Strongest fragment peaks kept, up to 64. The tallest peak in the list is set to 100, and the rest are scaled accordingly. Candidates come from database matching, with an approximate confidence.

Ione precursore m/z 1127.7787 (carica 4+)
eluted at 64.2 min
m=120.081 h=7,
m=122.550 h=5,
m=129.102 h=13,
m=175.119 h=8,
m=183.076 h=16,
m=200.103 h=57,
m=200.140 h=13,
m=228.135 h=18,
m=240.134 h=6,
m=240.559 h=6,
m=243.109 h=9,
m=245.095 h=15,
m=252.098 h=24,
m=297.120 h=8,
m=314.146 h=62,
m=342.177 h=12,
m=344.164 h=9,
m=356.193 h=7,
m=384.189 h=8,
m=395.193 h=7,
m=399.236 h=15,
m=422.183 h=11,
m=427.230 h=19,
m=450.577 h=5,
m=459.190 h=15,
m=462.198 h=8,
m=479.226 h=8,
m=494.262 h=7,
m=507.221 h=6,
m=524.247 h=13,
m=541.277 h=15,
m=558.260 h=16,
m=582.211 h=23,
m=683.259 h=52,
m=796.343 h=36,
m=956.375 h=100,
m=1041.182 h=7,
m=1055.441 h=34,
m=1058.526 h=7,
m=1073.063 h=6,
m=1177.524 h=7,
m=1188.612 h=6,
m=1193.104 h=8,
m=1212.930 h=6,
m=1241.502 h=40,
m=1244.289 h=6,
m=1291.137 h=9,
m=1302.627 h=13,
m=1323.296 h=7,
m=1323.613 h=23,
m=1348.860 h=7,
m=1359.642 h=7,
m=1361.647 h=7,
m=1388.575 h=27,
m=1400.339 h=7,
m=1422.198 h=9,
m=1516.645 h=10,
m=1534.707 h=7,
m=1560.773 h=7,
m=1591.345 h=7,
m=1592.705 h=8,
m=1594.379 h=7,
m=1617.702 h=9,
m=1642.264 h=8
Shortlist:
#1 AQNLNPM[+15.9949]VDVKVDTEDIEKKPESFFTQFDAVC[+57.0215]LTC[+57.0215]C[+57.0215]SR, fairly confident, 90%
Modified residues: oxidation on M7, carbamidomethylation on C32, carbamidomethylation on C35 and carbamidomethylation on C36; Chemical formula: C192H303N51O66S4; Theoretical neutral mass: 4507.0804 Da; Bond coverage: 16 of 37; Source protein: SUMO-activating enzyme subunit 1 (SAE1, Q9UBE0); Observed mass: 4507.086 Da; Order taken from the database: A1-Q2, P6-D13, T14-F25, D29-A30, C36-S37
Labelled peaks: 956.38 [y7], 314.15 [b3], 200.10 [b2], 683.26 [y5], 1241.50 [y10], 796.34 [y6], 1055.44 [y8], 1388.58 [y11], 582.21 [y4], 427.23 [b4], 228.14 [internal NL], 558.26 [internal PM[+15.9949]VDV], 183.08 [b2-NH3], 399.24 [a4], 541.28 [b5], 245.10 [internal PM[+15.9949]], 459.19 [internal PM[+15.9949]VD], 200.14 [internal NL-CO], 524.25 [b5-NH3], 342.18 [internal NLN], 422.18 [y3], 1516.65 [y12], 344.16 [internal PM[+15.9949]V], 243.11 [internal QN], 1617.70 [y13], 175.12 [y1], 462.20 [internal QFDA], 297.12 [b3-NH3], 1560.77 [b27++], 1534.71 [y25++], 356.19 [internal QNL], 120.08 [Imm-F], 1323.30 [y33+++]

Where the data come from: The sample originates from Homo sapiens. Sample details: clinical group: histologically normal; time: fetal; material: ovary; extract: basic reversed-phase peptide fractionation; method: basic reversed-phase fractionation, LTQ Orbitrap Elite; fraction: 16. The proteins had been digested by trypsin. Frag. method: HCD.